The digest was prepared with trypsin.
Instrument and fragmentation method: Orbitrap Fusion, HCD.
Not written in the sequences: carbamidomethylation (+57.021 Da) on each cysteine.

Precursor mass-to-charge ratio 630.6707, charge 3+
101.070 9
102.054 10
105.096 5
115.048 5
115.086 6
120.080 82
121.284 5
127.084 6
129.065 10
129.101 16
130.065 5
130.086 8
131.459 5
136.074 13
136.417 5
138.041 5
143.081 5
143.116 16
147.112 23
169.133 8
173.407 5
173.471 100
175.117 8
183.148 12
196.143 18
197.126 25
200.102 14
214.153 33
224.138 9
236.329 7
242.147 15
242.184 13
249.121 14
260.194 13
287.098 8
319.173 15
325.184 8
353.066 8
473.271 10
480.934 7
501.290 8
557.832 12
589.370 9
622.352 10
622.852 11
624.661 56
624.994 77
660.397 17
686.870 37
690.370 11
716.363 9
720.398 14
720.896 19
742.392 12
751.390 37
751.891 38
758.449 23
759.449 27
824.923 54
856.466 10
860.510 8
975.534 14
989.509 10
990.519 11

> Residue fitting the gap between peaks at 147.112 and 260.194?
The gap comes to 113.082. The residue that fits is leucine or isoleucine (L/I), residue mass 113.084.

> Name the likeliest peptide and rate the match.
QIFEEEIRELQSQIK, 0.99

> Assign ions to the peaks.
147.11 [y1 +K] | 260.19 [y2 +I] | 501.29 [y8²⁺] | 557.83 [y9²⁺ +I] | 622.35 [y10²⁺ +E] | 686.87 [y11²⁺ +E] | 751.39 [y12²⁺ +E] | 824.92 [y13²⁺ +F] | 242.15 [b2 +QI] | 129.10 [y1-H2O] | 130.09 [y1-NH3] | 242.18 [y2-H2O] | 742.39 [y12-H2O²⁺] | 224.14 [b2-H2O] | 101.07 [a1] | 214.15 [a2] | 624.66 [p-H2O³⁺] | 624.99 [p-NH3³⁺] | 102.05 [imm(E)] | 120.08 [imm(F)] | 622.85 [y10²⁺ 13C] | 751.89 [y12²⁺ 13C]

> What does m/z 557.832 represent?
The ion at m/z 557.832 is y9²⁺, corresponding to the last 9 residues (IRELQSQIK), charge 2+.

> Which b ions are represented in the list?
b2.

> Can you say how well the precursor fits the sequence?
The theoretical m/z is 630.6704, which gives an error of +0.4 ppm.

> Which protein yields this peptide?
Keratin, type II cytoskeletal 8 (H4Q32_015947, A0ABQ8LGT7), residues 305 to 319 (shared; other genes: 1).